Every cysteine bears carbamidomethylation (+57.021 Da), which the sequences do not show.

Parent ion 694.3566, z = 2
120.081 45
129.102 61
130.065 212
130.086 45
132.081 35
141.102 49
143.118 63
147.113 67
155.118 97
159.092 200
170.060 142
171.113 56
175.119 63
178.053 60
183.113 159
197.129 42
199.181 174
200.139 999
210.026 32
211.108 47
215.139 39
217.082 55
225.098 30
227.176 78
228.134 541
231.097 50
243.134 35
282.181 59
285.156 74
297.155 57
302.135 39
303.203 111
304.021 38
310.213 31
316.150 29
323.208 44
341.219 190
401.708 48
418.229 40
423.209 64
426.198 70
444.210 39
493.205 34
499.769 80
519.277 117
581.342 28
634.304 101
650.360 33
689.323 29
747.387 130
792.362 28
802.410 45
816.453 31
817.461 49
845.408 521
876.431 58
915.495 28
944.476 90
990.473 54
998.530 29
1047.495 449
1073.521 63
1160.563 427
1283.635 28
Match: NLLGNELDTDGVK
Match confidence: high, 99%
Formula: C58H98N16O23 | Theoretical neutral mass: 1386.6991 Da | Precursor mass error: -0.3 ppm | Bonds covered: 10 of 12 | Protein match: NACHT, LRR and PYD domains-containing protein 13 (NLRP13, Q86W25) | Protein positions: 1014-1026 | Taxon: Homo sapiens
Matched peaks: y1-H2O at 129.10 | y1-NH3 at 130.09 | LG-CO internal at 143.12 | y1 at 147.11 | LG internal at 171.11 | LL-CO internal at 199.18 | a2 at 200.14 | b2-NH3 at 211.11 | EL-CO internal at 215.14 | DT internal at 217.08 | LL internal at 227.18 | b2 at 228.13 | EL internal at 243.13 | LGN internal at 285.16 | y3 at 303.20 | b3-H2O at 323.21 | b3 at 341.22 | y4 at 418.23 | y5 at 519.28 | y6 at 634.30 | y7 at 747.39 | y8 at 876.43 | y9 at 990.47 | y10 at 1047.50

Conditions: This sample is of Homo sapiens origin. The sample: material: oocyte (single cell); time: germinal vesicle stage; treatment: none (immature). Cleaved with trypsin. Recorded with HCD fragmentation (instrument: Q Exactive HF).